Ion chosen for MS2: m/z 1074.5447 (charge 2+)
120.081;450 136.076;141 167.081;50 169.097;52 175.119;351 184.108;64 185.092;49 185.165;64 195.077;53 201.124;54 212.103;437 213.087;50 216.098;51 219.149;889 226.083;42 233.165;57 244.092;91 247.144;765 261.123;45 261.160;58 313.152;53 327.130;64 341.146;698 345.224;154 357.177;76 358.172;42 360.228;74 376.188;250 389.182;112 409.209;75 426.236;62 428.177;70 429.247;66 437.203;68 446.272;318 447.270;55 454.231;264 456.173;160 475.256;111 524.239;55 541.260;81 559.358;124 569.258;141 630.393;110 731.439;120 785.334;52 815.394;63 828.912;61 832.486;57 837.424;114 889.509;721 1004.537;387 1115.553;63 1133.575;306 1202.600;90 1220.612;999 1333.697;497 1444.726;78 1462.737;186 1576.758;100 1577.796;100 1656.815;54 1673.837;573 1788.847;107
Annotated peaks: 175.12 y1 +R, 345.22 y3 +GI, 446.27 y4 +T, 559.36 y5 +I, 630.39 y6 +A, 731.44 y7 +T, 832.49 y8 +T, 889.51 y9 +G, 1004.54 y10 +D, 1133.58 y11 +E, 1220.61 y12 +S, 1333.70 y13 +L, 1462.74 y14 +E, 1673.84 y16 +PN, 837.42 y16^2, 1788.85 y17 +D, 247.14 b2 +VF, 360.23 b3 +L, 475.26 b4 +D, 815.39 b7 +PNE, 429.25 y4-NH3, 1202.60 y12-H2O, 1444.73 y14-H2O, 1656.82 y16-NH3, 828.91 y16-NH3^2, 219.15 a2, 184.11 internal-PN-CO, 185.09 internal-DP-CO, 201.12 internal-LS, 212.10 internal-PN, 213.09 internal-DP, 216.10 internal-NE-CO, 226.08 internal-NE-H2O, 233.17 internal-FL-CO, 244.09 internal-NE, 261.16 internal-FL, 327.13 internal-DPN, 341.15 internal-PNE, 357.18 internal-NEL, 376.19 internal-FLD, 454.23 internal-PNEL, 456.17 internal-DPNE, 541.26 internal-PNELS, 120.08 immonium F
Putative IDs:
#1 VFLDPNELSEDGTTAITGIR, 99%
Chemical formula: C93H150N24O34; Calculated mass: 2147.0746 Da; Precursor mass error: +0.1 ppm; Matched intensity: 88%; Protein: Prolyl endopeptidase (PTSG_05063, F2U9E8); Location: 110-129; Taxon: Salpingoeca rosetta; Observed mass: 2147.075 Da

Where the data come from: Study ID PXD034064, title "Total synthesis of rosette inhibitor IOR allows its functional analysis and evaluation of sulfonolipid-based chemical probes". Digest: trypsin.